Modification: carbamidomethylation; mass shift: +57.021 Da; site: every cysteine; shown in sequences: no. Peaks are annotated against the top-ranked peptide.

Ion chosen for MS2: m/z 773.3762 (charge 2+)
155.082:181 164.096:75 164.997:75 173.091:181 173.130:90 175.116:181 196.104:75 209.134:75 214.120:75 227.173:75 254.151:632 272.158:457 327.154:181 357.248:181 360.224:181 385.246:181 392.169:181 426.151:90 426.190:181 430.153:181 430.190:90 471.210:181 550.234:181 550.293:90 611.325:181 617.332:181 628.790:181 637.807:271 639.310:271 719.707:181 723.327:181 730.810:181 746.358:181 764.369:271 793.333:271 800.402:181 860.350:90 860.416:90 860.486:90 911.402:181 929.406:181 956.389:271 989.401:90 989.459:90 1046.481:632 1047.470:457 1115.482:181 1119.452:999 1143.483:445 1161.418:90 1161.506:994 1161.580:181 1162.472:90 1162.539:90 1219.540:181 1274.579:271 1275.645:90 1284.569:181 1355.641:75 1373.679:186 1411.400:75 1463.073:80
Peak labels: 360.224 is y3, 617.332 is y6, 746.358 is y7, 860.416 is y8, 989.459 is y9, 1046.481 is y10, 1161.506 is y11, 1274.579 is y12, 637.807 is y12++, 1373.679 is y13, 173.091 is b2, 272.158 is b3, 385.246 is b4, 929.406 is b9, 1115.482 is b11, 1143.483 is y11-H2O, 628.790 is y12-H2O++, 1355.641 is y13-H2O, 155.082 is b2-H2O, 254.151 is b3-H2O, 911.402 is b9-H2O, 357.248 is a4, 764.369 is prec-H2O++, 214.120 is internal NV
Call: ATVLDGENEADANVK
Reliability: confident
Also possible: -
Modifications: none
Matched intensity: 50%
Protein match: ABC transporter F family member 4 like (CEY00_Acc06665, A0A2R6RGE2)
Location: 154-168
Protein's organism: Actinidia chinensis
Precursor neutral mass: 1544.738 Da

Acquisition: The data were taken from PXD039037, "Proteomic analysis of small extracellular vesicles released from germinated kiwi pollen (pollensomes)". Taxon: Actinidia chinensis. Sample conditions: material: extracellular vesicles from pollen; treatment: germinated pollen; medium: germination medium (10% sucrose, boric acid, calcium nitrate). The protein sample was treated with trypsin for digestion. Spectrometer: TripleTOF 6600.